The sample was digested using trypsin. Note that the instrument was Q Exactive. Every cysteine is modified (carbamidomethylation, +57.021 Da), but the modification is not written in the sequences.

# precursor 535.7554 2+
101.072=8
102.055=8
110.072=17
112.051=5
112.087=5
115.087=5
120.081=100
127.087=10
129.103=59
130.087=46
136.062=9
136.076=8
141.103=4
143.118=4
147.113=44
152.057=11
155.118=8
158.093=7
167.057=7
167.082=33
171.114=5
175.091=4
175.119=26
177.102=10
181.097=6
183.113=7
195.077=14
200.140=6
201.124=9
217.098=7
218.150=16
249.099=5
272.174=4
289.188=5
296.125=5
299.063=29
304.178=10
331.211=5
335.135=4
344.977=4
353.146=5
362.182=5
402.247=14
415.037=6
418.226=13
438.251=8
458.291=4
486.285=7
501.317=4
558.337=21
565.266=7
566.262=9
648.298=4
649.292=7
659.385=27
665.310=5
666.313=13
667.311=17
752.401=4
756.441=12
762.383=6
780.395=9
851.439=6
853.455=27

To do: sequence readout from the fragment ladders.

Precursor m/z 535.7554 at 2+ works out to 1069.496 Da neutral mass.

y ladder from the C-terminus, baseline water + proton = 19.018:
y1 175.119: +156.101 = R
y? 331.211: +156.092 = perhaps R, or G + V (order unknown)
y? 402.247: +71.036 = A
y? 501.317: +99.070 = V
y? 558.337: +57.020 = G
y? 659.385: +101.048 = T
y? 756.441: +97.056 = P
From the last y ion to the intact peptide (MH+): 314.06 = an unassigned stretch

What the steps support is [314.06]PTGVA[156.092]R; they leave the rest open.

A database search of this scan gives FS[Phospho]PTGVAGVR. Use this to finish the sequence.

314.06 Da is FS[Phospho], whose residues add up to 314.067.
156.092 Da is GV, whose residues add up to 156.090.
The peptide's calculated mass is 1069.496 Da.

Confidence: almost certain, 99%
Peak annotations: 175.12: y1 | 331.21: y3 | 402.25: y4 | 501.32: y5 | 558.34: y6 | 659.39: y7 | 756.44: y8 | 158.09: y1-NH3 | 217.10: b2-H3PO4 | 112.09: immonium R-NH3 | 120.08: immonium F